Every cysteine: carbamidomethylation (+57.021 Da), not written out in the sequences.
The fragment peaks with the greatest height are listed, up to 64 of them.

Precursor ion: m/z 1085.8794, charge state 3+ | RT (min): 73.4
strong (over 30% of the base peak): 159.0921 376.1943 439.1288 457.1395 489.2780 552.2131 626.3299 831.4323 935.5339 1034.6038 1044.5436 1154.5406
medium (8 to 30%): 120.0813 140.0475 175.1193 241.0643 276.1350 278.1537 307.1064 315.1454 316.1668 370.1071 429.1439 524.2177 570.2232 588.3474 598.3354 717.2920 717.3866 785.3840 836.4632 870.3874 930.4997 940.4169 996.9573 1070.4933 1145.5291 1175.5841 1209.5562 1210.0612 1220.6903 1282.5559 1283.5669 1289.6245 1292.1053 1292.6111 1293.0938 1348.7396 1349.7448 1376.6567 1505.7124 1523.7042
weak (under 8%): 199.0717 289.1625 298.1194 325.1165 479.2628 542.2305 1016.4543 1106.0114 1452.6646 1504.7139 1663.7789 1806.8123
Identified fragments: 120.0813 Imm-F | 159.0921 Imm-W | 175.1193 y1 | 289.1625 y2 | 315.1454 int. WQ | 376.1943 y3 | 479.2628 b4 | 489.2780 y4 | 588.3474 y5 | 598.3354 a5 | 626.3299 b5 | 717.3866 y6 | 831.4323 y7 | 836.4632 b7 | 930.4997 y8 | 935.5339 b8 | 1034.6038 b9 | 1044.5436 y9 | 1175.5841 y10 | 1220.6903 b10 | 1289.6245 y11 | 1348.7396 b11 | 1349.7448 b11 M+1 | 1376.6567 y12 | 1504.7139 y13 | 1505.7124 y13 M+1
Candidate: LIDHFPLVVWQTGSGTQSNMNVNEVISNR
Confidence: secure, 99%
Modifications: none
Precursor mass error: +0.7 ppm
Share of listed intensity explained: 45%
Precursor neutral mass: 3254.616 Da

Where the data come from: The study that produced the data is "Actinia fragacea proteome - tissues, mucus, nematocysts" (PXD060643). Biological source: Actinia fragacea. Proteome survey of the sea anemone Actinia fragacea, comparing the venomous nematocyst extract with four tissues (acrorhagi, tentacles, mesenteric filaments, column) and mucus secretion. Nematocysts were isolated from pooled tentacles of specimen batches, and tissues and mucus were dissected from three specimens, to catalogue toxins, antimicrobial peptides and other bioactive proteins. The sample: extract: SDT buffer protein extract, trypsin digest. Digestion enzyme: trypsin. Note that the data were acquired on Q Exactive HF with HCD fragmentation.